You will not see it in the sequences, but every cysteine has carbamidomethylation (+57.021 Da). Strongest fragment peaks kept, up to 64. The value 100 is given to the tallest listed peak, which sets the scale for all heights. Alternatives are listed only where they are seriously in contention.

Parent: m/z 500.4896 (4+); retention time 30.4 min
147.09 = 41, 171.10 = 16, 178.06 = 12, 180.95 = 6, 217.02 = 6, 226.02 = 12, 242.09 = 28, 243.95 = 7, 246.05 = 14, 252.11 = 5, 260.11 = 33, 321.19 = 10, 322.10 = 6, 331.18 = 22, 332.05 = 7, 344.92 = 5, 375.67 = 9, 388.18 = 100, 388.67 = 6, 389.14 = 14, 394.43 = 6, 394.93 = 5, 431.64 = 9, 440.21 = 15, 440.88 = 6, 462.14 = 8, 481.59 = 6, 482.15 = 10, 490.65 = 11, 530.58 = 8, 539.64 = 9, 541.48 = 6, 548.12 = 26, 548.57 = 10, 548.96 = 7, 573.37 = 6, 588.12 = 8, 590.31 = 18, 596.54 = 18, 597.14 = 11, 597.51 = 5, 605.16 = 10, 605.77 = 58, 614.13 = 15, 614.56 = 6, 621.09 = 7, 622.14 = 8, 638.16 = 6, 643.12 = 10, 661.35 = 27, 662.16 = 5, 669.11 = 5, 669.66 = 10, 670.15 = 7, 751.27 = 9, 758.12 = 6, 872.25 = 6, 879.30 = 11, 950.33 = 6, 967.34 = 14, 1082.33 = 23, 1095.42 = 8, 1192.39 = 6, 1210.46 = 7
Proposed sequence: KPLNHCETDDQCIGALK (0.99)
Mods: only the fixed ones
Monoisotopic mass: 1997.9299 Da
Precursor mass error: -0.3 ppm
Share of listed intensity explained: 57%
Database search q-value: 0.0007
Neutral mass: 1997.929 Da
Order not fixed by the main ion series: K1-P2, L3-H5, C12-I13
Peak annotations: y1 147.09; b2 226.02; y2-H2O 242.09; y2 260.11; b3-H2O 321.19; y3 331.18; b6++ 375.67; y4 388.18; b7++ 440.21; b8-NH3++ or b8-H2O++ 482.15; b8++ 490.65; b9-NH3++ or b9-H2O++ 539.64; b9++ 548.12; b5 590.31; b10++ 605.77; y6 661.35; y6 isotope 662.16; b11++ 669.66; b7 879.30; b9 1095.42; b10-H2O 1192.39; b10 1210.46

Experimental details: Protease used: trypsin. The fragmentation method was HCD. Fragments were measured at unit resolution, so match them within 0.5 m/z.